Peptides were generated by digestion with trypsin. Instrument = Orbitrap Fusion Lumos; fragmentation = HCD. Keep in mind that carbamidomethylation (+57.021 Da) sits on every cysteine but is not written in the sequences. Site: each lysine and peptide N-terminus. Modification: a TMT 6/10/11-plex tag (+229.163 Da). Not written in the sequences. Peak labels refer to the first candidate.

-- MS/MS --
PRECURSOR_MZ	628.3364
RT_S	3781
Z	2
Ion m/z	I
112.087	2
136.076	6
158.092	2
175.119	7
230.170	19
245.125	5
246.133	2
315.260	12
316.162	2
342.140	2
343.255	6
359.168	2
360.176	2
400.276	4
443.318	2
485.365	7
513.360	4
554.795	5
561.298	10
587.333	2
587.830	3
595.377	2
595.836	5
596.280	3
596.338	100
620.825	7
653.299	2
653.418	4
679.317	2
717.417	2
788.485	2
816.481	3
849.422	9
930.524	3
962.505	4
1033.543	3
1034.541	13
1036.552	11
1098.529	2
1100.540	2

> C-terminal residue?
Arginine [R].

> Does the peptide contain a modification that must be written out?
Affirmative: oxidation on M4.

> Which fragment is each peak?
175.119 y1, 596.280 y5, 343.255 b1, 400.276 b2, 513.360 b3, 717.417 b5, 158.092 y1-NH3, 245.125 y2-NH3, 359.168 y3-NH3, 679.317 y6-CH4SO, 849.422 y8-CH4SO, 653.418 b5-CH4SO, 816.481 b6-CH4SO, 930.524 b7-CH4SO, 315.260 a1, 485.365 a3, 596.338 precursor-CH4SO^2+, 112.087 immonium R-NH3, 136.076 immonium Y, 230.170 whole tag, 246.133 y2-NH3 13C

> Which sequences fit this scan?
  IGLM(ox)GYNSR [0.99]

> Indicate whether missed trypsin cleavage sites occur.
No missed sites.

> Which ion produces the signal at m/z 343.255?
The peak at m/z 343.255 belongs to b1, i.e. the first residue (I), charge 1+.

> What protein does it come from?
Alanine-glyoxylate aminotransferase (Synpcc7942_2160, Q31L79), residues 358 to 366 (not unique: other genes encoding it, 1).

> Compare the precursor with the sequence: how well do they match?
The calculated m/z comes out at 628.3370, for an error of -0.9 ppm.